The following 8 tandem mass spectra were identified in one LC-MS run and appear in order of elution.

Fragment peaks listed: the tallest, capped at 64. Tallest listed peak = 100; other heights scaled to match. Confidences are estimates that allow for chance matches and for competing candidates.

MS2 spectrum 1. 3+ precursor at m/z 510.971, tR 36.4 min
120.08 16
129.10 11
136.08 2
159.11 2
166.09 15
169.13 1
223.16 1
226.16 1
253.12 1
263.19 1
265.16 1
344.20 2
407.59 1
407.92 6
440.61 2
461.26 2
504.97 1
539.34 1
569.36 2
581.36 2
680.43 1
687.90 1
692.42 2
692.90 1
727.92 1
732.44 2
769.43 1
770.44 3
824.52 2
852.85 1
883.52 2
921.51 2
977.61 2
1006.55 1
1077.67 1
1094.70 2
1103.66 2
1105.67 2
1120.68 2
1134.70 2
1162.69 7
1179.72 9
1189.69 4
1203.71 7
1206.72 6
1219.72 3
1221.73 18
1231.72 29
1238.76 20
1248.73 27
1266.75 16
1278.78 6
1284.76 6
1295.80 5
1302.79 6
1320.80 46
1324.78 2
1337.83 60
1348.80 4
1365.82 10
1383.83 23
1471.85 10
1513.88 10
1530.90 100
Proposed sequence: RVIRGQRKGAGSVF
How sure: very likely
Alternatives: none
Backbone bonds with an ion: 5 of 13
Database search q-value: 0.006
Protein's organism: Homo sapiens
Measured neutral mass: 1529.891 Da
Stretches of unproven order: V2-R4, G5-G11
Ions assigned:
120.08 16 b2-17^2
129.10 11 none
136.08 2 none
159.11 2 none
166.09 15 y1
169.13 1 none
223.16 1 none
226.16 1 none
253.12 1 none
263.19 1 b4^2
265.16 1 y2
344.20 2 none
407.59 1 none
407.92 6 none
440.61 2 none
461.26 2 none
504.97 1 p-18^3
539.34 1 none
569.36 2 none
581.36 2 b11-18^2
680.43 1 none
687.90 1 y13^2
692.42 2 none
692.90 1 none
727.92 1 none
732.44 2 none
769.43 1 none
770.44 3 none
824.52 2 none
852.85 1 none
883.52 2 none
921.51 2 none
977.61 2 b8-17
1006.55 1 y10
1077.67 1 none
1094.70 2 none
1103.66 2 none
1105.67 2 b10-17
1120.68 2 none
1134.70 2 none
1162.69 7 b11-17
1179.72 9 b11
1189.69 4 none
1203.71 7 none
1206.72 6 none
1219.72 3 none
1221.73 18 none
1231.72 29 none
1238.76 20 a12
1248.73 27 none
1266.75 16 b12
1278.78 6 none
1284.76 6 none
1295.80 5 none
1302.79 6 none
1320.80 46 none
1324.78 2 none
1337.83 60 a13
1348.80 4 b13-17
1365.82 10 b13
1383.83 23 none
1471.85 10 none
1513.88 10 none
1530.90 100 p

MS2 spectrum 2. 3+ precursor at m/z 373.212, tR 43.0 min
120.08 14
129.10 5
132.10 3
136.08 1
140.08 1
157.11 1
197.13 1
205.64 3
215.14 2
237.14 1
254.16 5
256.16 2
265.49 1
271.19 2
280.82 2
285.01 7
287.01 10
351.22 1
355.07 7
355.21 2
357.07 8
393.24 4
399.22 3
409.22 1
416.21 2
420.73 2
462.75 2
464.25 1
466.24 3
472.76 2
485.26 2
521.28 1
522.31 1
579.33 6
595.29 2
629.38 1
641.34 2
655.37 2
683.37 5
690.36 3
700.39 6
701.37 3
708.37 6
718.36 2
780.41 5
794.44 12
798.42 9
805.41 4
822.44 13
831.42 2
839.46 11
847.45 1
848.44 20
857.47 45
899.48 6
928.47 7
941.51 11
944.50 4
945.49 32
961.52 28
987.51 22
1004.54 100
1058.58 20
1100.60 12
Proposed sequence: RPREGSRFL
How sure: near certain
Alternatives: none
Backbone bonds with an ion: 8 of 8
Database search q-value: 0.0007
Protein's organism: Homo sapiens
Measured neutral mass: 1116.614 Da
Stretches of unproven order: none
Ions assigned:
120.08 14 imm. F
129.10 5 none
132.10 3 y1
136.08 1 none
140.08 1 none
157.11 1 none
197.13 1 none
205.64 3 b3^2
215.14 2 none
237.14 1 b2-17
254.16 5 b2
256.16 2 none
265.49 1 none
271.19 2 none
280.82 2 none
285.01 7 none
287.01 10 none
351.22 1 none
355.07 7 none
355.21 2 none
357.07 8 none
393.24 4 b3-17
399.22 3 none
409.22 1 none
416.21 2 none
420.73 2 none
462.75 2 none
464.25 1 none
466.24 3 none
472.76 2 y8-17^2
485.26 2 b8-17^2
521.28 1 none
522.31 1 y4
579.33 6 y5
595.29 2 none
629.38 1 none
641.34 2 none
655.37 2 a6
683.37 5 b6
690.36 3 y6-18
700.39 6 none
701.37 3 none
708.37 6 y6
718.36 2 none
780.41 5 none
794.44 12 none
798.42 9 none
805.41 4 none
822.44 13 b7-17
831.42 2 none
839.46 11 b7
847.45 1 y7-17
848.44 20 none
857.47 45 none
899.48 6 none
928.47 7 none
941.51 11 none
944.50 4 y8-17
945.49 32 none
961.52 28 y8
987.51 22 none
1004.54 100 none
1058.58 20 none
1100.60 12 none

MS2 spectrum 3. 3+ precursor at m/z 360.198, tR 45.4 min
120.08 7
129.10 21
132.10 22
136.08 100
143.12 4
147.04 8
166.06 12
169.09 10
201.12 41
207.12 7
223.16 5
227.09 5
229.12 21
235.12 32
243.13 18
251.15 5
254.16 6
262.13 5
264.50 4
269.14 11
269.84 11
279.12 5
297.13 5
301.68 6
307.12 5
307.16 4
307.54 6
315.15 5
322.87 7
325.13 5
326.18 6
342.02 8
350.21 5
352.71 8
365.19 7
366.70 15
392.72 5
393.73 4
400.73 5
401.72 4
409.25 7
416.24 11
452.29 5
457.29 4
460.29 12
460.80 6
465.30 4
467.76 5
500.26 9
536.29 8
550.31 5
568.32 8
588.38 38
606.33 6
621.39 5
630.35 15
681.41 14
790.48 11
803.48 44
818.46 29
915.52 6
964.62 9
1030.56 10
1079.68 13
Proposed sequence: YPHLKNHGL
How sure: near certain
Alternatives: none
Backbone bonds with an ion: 6 of 8
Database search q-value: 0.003
Protein's organism: Homo sapiens
Measured neutral mass: 1077.572 Da
Stretches of unproven order: K5-N6, H7-G8
Ions assigned:
120.08 7 none
129.10 21 none
132.10 22 y1
136.08 100 imm. Y
143.12 4 none
147.04 8 none
166.06 12 none
169.09 10 none
201.12 41 none
207.12 7 none
223.16 5 none
227.09 5 none
229.12 21 none
235.12 32 none
243.13 18 none
251.15 5 none
254.16 6 none
262.13 5 none
264.50 4 none
269.14 11 none
269.84 11 none
279.12 5 none
297.13 5 none
301.68 6 none
307.12 5 none
307.16 4 none
307.54 6 none
315.15 5 none
322.87 7 none
325.13 5 none
326.18 6 y3
342.02 8 none
350.21 5 none
352.71 8 none
365.19 7 none
366.70 15 none
392.72 5 none
393.73 4 none
400.73 5 none
401.72 4 none
409.25 7 none
416.24 11 none
452.29 5 none
457.29 4 none
460.29 12 none
460.80 6 none
465.30 4 none
467.76 5 none
500.26 9 none
536.29 8 none
550.31 5 none
568.32 8 y5
588.38 38 none
606.33 6 none
621.39 5 none
630.35 15 none
681.41 14 y6
790.48 11 none
803.48 44 none
818.46 29 y7
915.52 6 y8
964.62 9 none
1030.56 10 none
1079.68 13 none

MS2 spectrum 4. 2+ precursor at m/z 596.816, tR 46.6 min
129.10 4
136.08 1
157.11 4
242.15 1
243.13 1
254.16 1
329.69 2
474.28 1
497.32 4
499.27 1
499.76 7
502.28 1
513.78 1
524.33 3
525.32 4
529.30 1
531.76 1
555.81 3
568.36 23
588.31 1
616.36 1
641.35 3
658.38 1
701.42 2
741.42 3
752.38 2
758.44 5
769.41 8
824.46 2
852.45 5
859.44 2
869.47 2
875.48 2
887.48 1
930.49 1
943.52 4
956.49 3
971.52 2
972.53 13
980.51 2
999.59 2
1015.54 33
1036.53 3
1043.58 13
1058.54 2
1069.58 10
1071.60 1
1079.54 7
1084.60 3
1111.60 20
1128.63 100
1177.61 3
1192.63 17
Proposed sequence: RPTFRQM[+15.9949]QL
How sure: very likely
Alternatives: none
Backbone bonds with an ion: 4 of 8
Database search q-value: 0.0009
Measured neutral mass: 1191.617 Da
Stretches of unproven order: T3-F4, Q6-L9
Ions assigned:
129.10 4 none
136.08 1 none
157.11 4 none
242.15 1 y2-18
243.13 1 y2-17
254.16 1 b2
329.69 2 b5^2
474.28 1 a4
497.32 4 none
499.27 1 none
499.76 7 none
502.28 1 b4
513.78 1 none
524.33 3 none
525.32 4 none
529.30 1 none
531.76 1 none
555.81 3 none
568.36 23 none
588.31 1 p-17^2
616.36 1 none
641.35 3 b5-17
658.38 1 b5
701.42 2 none
741.42 3 none
752.38 2 none
758.44 5 none
769.41 8 b6-17
824.46 2 none
852.45 5 none
859.44 2 none
869.47 2 b7-64
875.48 2 y7-64
887.48 1 none
930.49 1 none
943.52 4 none
956.49 3 none
971.52 2 none
972.53 13 y8-64
980.51 2 none
999.59 2 none
1015.54 33 none
1036.53 3 y8
1043.58 13 none
1058.54 2 none
1069.58 10 none
1071.60 1 none
1079.54 7 none
1084.60 3 none
1111.60 20 none
1128.63 100 none
1177.61 3 none
1192.63 17 p

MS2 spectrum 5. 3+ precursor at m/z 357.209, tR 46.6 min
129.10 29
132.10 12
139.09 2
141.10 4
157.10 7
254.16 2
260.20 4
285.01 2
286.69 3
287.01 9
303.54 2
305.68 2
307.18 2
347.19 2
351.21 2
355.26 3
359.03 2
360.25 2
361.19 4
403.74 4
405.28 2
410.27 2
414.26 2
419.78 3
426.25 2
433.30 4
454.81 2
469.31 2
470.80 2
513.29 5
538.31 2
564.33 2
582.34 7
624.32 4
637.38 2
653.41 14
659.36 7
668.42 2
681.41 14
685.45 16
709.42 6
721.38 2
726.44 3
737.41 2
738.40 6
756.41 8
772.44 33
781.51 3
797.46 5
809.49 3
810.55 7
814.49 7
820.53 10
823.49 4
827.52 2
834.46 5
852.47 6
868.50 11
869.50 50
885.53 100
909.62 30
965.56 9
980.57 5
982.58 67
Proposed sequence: SPAERRQLL
How sure: near certain
Alternatives: none
Backbone bonds with an ion: 5 of 8
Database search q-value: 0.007
Protein's organism: Homo sapiens
Measured neutral mass: 1068.605 Da
Stretches of unproven order: R5-L8
Ions assigned:
129.10 29 none
132.10 12 y1
139.09 2 none
141.10 4 none
157.10 7 a2
254.16 2 none
260.20 4 none
285.01 2 none
286.69 3 none
287.01 9 none
303.54 2 none
305.68 2 none
307.18 2 none
347.19 2 none
351.21 2 p-18^3
355.26 3 none
359.03 2 none
360.25 2 none
361.19 4 none
403.74 4 none
405.28 2 none
410.27 2 none
414.26 2 none
419.78 3 none
426.25 2 none
433.30 4 none
454.81 2 none
469.31 2 none
470.80 2 none
513.29 5 int(AERR)
538.31 2 none
564.33 2 none
582.34 7 none
624.32 4 none
637.38 2 none
653.41 14 none
659.36 7 none
668.42 2 y5-17
681.41 14 none
685.45 16 y5
709.42 6 none
721.38 2 none
726.44 3 none
737.41 2 none
738.40 6 int(PAERRQ)
756.41 8 none
772.44 33 none
781.51 3 none
797.46 5 y6-17
809.49 3 none
810.55 7 none
814.49 7 y6
820.53 10 none
823.49 4 none
827.52 2 none
834.46 5 none
852.47 6 none
868.50 11 y7-17
869.50 50 none
885.53 100 y7
909.62 30 none
965.56 9 y8-17
980.57 5 none
982.58 67 y8

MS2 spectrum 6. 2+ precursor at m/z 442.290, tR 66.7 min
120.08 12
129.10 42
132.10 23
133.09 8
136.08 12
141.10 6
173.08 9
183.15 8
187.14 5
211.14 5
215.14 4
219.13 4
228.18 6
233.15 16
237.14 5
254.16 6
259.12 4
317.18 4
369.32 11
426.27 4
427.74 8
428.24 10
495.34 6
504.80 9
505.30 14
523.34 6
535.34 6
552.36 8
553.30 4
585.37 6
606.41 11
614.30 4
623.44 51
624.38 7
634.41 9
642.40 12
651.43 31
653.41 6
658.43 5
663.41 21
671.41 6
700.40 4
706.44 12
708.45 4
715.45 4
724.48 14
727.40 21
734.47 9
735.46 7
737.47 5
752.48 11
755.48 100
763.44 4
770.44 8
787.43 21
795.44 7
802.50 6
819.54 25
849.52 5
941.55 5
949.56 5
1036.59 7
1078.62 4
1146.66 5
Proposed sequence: KPRLGVTL
How sure: near certain
Alternatives: none
Backbone bonds with an ion: 6 of 7
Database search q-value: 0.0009
Protein's organism: Homo sapiens
Measured neutral mass: 882.565 Da
Stretches of unproven order: R3-L4
Ions assigned:
120.08 12 none
129.10 42 none
132.10 23 y1
133.09 8 none
136.08 12 none
141.10 6 none
173.08 9 none
183.15 8 none
187.14 5 none
211.14 5 none
215.14 4 y2-18
219.13 4 none
228.18 6 none
233.15 16 y2
237.14 5 none
254.16 6 none
259.12 4 none
317.18 4 none
369.32 11 none
426.27 4 none
427.74 8 none
428.24 10 none
495.34 6 b4
504.80 9 none
505.30 14 none
523.34 6 int(PRLGV)
535.34 6 b5-17
552.36 8 b5
553.30 4 none
585.37 6 none
606.41 11 none
614.30 4 none
623.44 51 a6
624.38 7 int(PRLGVT)
634.41 9 b6-17
642.40 12 none
651.43 31 b6
653.41 6 none
658.43 5 y6
663.41 21 none
671.41 6 none
700.40 4 none
706.44 12 none
708.45 4 none
715.45 4 none
724.48 14 a7
727.40 21 none
734.47 9 b7-18
735.46 7 none
737.47 5 y7-18
752.48 11 b7
755.48 100 y7
763.44 4 none
770.44 8 none
787.43 21 none
795.44 7 none
802.50 6 none
819.54 25 none
849.52 5 none
941.55 5 none
949.56 5 none
1036.59 7 none
1078.62 4 none
1146.66 5 none

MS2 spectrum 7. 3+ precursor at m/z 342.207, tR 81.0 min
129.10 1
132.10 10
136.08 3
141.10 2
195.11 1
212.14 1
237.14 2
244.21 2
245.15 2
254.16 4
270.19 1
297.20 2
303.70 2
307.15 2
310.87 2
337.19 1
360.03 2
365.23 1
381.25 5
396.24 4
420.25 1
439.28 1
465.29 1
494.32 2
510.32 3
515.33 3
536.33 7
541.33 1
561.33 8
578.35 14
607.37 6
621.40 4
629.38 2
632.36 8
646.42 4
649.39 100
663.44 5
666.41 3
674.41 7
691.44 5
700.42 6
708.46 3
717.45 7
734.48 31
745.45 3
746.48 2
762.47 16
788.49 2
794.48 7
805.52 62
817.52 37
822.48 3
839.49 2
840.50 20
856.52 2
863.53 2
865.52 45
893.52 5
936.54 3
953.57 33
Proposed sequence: APRAPRLML
How sure: near certain
Alternatives: none
Backbone bonds with an ion: 7 of 8
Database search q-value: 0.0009
Protein's organism: Homo sapiens
Measured neutral mass: 1023.599 Da
Stretches of unproven order: P5-R6
Ions assigned:
129.10 1 none
132.10 10 y1
136.08 3 none
141.10 2 a2
195.11 1 none
212.14 1 none
237.14 2 none
244.21 2 none
245.15 2 none
254.16 4 none
270.19 1 none
297.20 2 a3
303.70 2 none
307.15 2 none
310.87 2 none
337.19 1 none
360.03 2 none
365.23 1 none
381.25 5 none
396.24 4 b4
420.25 1 y7-17^2
439.28 1 none
465.29 1 none
494.32 2 none
510.32 3 none
515.33 3 none
536.33 7 none
541.33 1 none
561.33 8 none
578.35 14 int(PRAPR)
607.37 6 none
621.40 4 a6
629.38 2 y5
632.36 8 b6-17
646.42 4 none
649.39 100 b6
663.44 5 none
666.41 3 none
674.41 7 none
691.44 5 int(PRAPRL)
700.42 6 y6
708.46 3 none
717.45 7 none
734.48 31 a7
745.45 3 b7-17
746.48 2 none
762.47 16 b7
788.49 2 none
794.48 7 none
805.52 62 none
817.52 37 none
822.48 3 none
839.49 2 y7-17
840.50 20 none
856.52 2 y7
863.53 2 none
865.52 45 a8
893.52 5 b8
936.54 3 y8-17
953.57 33 y8

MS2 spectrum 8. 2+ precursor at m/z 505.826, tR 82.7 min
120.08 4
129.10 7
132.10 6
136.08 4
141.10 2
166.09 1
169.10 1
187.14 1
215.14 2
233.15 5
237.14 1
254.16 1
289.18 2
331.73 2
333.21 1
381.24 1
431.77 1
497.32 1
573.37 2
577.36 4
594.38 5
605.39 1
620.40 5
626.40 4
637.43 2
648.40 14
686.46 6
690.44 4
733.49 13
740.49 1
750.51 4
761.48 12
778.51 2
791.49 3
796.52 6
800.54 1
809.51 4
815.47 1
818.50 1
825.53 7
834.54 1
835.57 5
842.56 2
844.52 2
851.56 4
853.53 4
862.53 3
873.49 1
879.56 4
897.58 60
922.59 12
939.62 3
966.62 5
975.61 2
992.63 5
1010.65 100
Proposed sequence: APRLRALTL
How sure: near certain
Alternatives: none
Backbone bonds with an ion: 8 of 8
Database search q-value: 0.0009
Protein's organism: Homo sapiens
Measured neutral mass: 1009.637 Da
Stretches of unproven order: none
Ions assigned:
120.08 4 none
129.10 7 none
132.10 6 y1
136.08 4 none
141.10 2 a2
166.09 1 none
169.10 1 b2
187.14 1 none
215.14 2 y2-18
233.15 5 y2
237.14 1 none
254.16 1 none
289.18 2 b5-17^2
331.73 2 none
333.21 1 b6^2
381.24 1 b7-17^2
431.77 1 b8-17^2
497.32 1 p-17^2
573.37 2 y5
577.36 4 b5-17
594.38 5 b5
605.39 1 none
620.40 5 none
626.40 4 none
637.43 2 none
648.40 14 b6-17
686.46 6 y6
690.44 4 none
733.49 13 none
740.49 1 none
750.51 4 a7
761.48 12 b7-17
778.51 2 b7
791.49 3 none
796.52 6 none
800.54 1 none
809.51 4 none
815.47 1 none
818.50 1 none
825.53 7 y7-17
834.54 1 none
835.57 5 none
842.56 2 y7
844.52 2 none
851.56 4 a8
853.53 4 none
862.53 3 b8-17
873.49 1 none
879.56 4 b8
897.58 60 none
922.59 12 y8-17
939.62 3 y8
966.62 5 none
975.61 2 none
992.63 5 none
1010.65 100 p

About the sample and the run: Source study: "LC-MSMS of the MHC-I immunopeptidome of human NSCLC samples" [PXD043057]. Taxon: Homo sapiens. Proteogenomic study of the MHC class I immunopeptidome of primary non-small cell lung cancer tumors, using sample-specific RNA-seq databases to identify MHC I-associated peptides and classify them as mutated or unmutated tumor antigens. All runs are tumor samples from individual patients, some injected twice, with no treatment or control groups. Conditions of this sample: material: lung tumor tissue; clinical group: non-small cell lung carcinoma; extract: MHC class I immunoprecipitation (W6/32), eluted peptides. Measurement was carried out with no protease digestion. Instrument: orbitrap.